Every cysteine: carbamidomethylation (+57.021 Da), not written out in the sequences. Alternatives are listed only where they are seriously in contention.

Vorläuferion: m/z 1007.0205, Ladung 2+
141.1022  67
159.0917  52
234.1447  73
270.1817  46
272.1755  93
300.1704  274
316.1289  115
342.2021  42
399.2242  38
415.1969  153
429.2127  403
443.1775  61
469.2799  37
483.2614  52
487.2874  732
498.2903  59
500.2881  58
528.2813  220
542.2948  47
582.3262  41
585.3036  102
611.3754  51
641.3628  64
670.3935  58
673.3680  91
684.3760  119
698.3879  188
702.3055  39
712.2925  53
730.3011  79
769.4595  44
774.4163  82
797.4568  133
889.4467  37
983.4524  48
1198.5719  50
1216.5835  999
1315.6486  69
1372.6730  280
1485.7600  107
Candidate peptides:
#1 IWEVLGVPTEDTWPGVSK (almost certain)
Formula: C94H141N21O28; Monoisotopic mass: 2012.0255 Da; Precursor mass error: +0.5 ppm; Explained intensity: 87%; Measured neutral mass: 2012.026 Da
Identified fragments: imm W = 159.0917; y2 = 234.1447; int VLG = 270.1817; a2 = 272.1755; b2 = 300.1704; int WE = 316.1289; int EVL = 342.2021; int EVLG = 399.2242; int WEV = 415.1969; b3 = 429.2127; int PTED = 443.1775; y5-H2O = 469.2799; y5 = 487.2874; a4 = 500.2881; b4 = 528.2813; b5 = 641.3628; a6 = 670.3935; y6 = 673.3680; b6 = 698.3879; int PTEDTW = 730.3011; a7 = 769.4595; y7 = 774.4163; b7 = 797.4568; y8 = 889.4467; y11-H2O = 1198.5719; y11 = 1216.5835; y12 = 1315.6486; y13 = 1372.6730; y14 = 1485.7600

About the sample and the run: The sample: run type: standard. For these spectra the fragmentation method was HCD. These are synthetic peptides, not a digest.